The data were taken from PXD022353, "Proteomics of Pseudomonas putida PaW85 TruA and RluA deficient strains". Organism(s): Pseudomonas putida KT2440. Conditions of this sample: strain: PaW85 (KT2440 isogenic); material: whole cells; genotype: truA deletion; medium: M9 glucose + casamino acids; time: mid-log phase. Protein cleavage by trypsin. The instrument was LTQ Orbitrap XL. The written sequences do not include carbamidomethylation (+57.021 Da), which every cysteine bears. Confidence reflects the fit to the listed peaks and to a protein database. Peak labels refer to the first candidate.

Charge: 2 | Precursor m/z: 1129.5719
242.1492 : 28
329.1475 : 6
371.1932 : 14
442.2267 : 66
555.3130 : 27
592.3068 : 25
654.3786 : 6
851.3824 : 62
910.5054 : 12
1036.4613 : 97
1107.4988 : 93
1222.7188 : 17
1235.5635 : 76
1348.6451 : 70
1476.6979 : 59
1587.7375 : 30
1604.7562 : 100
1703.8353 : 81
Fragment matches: 242.1492 b2 | 329.1475 int. QEA | 371.1932 b3 | 442.2267 b4 | 555.3130 b5 | 592.3068 y5 | 654.3786 b6 | 851.3824 y8 | 910.5054 b8 | 1036.4613 y10 | 1107.4988 y11 | 1235.5635 y12 | 1348.6451 y13 | 1476.6979 y14 | 1587.7375 y15-NH3 | 1604.7562 y15 | 1703.8353 y16
Ranked matches:
* LQEAIVQQLQAGQGSDTSQTR [0.99]
Modified residues: none; Chemical formula: C92H156N30O36; Calculated monoisotopic mass: 2257.1299 Da; Error: -0.3 ppm; Intensity explained: 98%; Bonds covered: 12 of 20; Protein: Bifunctional uridylyltransferase/uridylyl-removing enzyme (glnD, Q88MI2); Position in protein: 877-897; Species: Pseudomonas putida; Neutral mass: 2257.129 Da